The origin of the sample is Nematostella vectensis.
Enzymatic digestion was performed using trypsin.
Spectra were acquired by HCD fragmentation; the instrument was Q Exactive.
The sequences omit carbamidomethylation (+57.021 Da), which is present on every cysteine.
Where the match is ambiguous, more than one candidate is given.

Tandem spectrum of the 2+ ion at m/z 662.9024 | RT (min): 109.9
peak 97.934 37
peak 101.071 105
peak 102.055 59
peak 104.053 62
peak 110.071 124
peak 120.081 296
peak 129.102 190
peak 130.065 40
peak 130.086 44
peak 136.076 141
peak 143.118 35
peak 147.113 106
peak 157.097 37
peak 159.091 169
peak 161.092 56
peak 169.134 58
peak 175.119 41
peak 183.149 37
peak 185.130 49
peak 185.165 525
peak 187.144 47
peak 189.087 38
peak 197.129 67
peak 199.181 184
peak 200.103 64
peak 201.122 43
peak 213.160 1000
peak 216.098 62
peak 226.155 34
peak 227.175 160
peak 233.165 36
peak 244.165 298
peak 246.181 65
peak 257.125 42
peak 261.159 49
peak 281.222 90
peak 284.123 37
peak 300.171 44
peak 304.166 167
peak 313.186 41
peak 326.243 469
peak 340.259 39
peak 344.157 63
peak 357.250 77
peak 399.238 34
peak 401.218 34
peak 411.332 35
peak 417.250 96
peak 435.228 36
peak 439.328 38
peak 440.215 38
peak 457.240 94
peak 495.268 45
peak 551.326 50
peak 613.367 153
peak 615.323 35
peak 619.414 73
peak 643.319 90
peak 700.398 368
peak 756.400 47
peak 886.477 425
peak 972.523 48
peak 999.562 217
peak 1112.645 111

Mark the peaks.
y1 = 147.11 | y2 = 244.17 | y3 = 357.25 | y6 = 613.37 | y7 = 700.40 | y8 = 886.48 | y9 = 999.56 | y10 = 1112.65 | b2 = 213.16 | b3 = 326.24 | b4 = 439.33 | y1-H2O = 129.10 | y1-NH3 = 130.09 | y2-H2O = 226.16 | y8-NH3^2 = 435.23 | a2 = 185.17 | a4 = 411.33 | internal-LL-CO = 199.18 | internal-AQ = 200.10 | internal-SGA = 216.10 | internal-LL = 227.18 | internal-GAQ = 257.13 | internal-LW = 300.17 | internal-AQL = 313.19 | internal-LLL = 340.26 | internal-SGAQ = 344.16 | imm(Q) = 101.07 | imm(W) = 159.09

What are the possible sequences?
VLLLWSGAQLPK
P(correct): 99%
Could also be: none in contention

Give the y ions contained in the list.
y1, y2, y3, y6, y7, y8, y9 and y10.

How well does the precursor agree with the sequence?
Expected m/z 662.9030; deviation -0.9 ppm.

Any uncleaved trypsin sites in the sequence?
Zero.